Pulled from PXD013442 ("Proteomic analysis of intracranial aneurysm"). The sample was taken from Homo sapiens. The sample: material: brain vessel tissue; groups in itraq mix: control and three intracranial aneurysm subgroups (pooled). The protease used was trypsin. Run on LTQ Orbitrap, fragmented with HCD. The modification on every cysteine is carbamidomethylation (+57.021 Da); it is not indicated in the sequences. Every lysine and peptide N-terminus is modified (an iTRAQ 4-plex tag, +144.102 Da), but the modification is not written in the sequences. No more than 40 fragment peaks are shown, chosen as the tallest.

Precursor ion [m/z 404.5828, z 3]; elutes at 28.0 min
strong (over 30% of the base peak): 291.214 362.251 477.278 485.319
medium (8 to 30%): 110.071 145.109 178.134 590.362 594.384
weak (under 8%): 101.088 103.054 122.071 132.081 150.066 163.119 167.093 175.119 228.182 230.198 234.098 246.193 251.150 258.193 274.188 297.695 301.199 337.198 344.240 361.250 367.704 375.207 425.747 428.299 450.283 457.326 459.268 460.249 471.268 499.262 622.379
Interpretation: ILGGHLDAK - confident
Elemental formula: C49[13C]6H94N14[15N]2O14; Intensity explained: 83%; Observed mass: 1210.727 Da; Residues whose order the peaks leave open: L2-G3
Peaks accounted for:
imm H: 110.071
whole tag: 145.109
a1: 230.198
int HL: 251.150
b1: 258.193
y1-NH3: 274.188
y1: 291.214
y2-H2O: 344.240
y2: 362.251
b7++: 425.747
b3: 428.299
a4: 457.326
y3-H2O: 459.268
y3-NH3: 460.249
y3: 477.278
b4: 485.319
y4: 590.362
a5: 594.384
b5: 622.379